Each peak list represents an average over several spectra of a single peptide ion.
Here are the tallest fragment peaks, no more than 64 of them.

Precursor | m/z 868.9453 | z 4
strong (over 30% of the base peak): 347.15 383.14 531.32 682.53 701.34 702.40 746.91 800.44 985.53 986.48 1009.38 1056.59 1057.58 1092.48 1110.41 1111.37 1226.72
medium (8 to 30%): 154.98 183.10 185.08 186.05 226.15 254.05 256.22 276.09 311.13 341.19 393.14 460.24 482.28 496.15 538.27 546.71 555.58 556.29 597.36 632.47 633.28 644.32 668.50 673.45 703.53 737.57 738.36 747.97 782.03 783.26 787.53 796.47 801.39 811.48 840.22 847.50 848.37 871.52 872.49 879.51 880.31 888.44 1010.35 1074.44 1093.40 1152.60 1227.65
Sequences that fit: {"TPGHPENFETPGVEVTTGPLGQ(+0.98)GIANAVGLALAEK": "60%", "TPGHPENFETPGVEVTTGPLGQGIAN(+0.98)AVGLALAEK": "20%", "TPGHPEN(+0.98)FETPGVEVTTGPLGQGIANAVGLALAEK": "15%"}
Species: Zea mays
Peak identities, assuming the first: 701.34 = y7 | 1110.41 = b10 | 1056.59 = y11 | 746.91 = b14^2+ | 800.44 = y8 | 1111.37 = b10 isotope | 985.53 = y10 | 1057.58 = y11 isotope | 1009.38 = b9 | 702.40 = y7 isotope | 531.32 = y5 | 682.53 = b13^2+ | 1092.48 = b10-H2O or y33^3+ | 986.48 = y10 isotope | 1226.72 = y13 | 347.15 = y3 | 801.39 = y8 isotope | 880.31 = b8 | 871.52 = y9 | 460.24 = y4 | 393.14 = b4 | 1152.60 = b23^2+ or y12-NH3 | 1227.65 = y13 isotope | 1010.35 = b9 isotope | 276.09 = y2 | 644.32 = y6 | 888.44 = b17-H2O^2+ | 796.47 = b15^2+ | 256.22 = b3 | 872.49 = y9 isotope

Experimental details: This sample is of Zea mays origin. Precursor fragmentation: HCD. Fragments were measured at unit resolution, so match them within 0.5 m/z.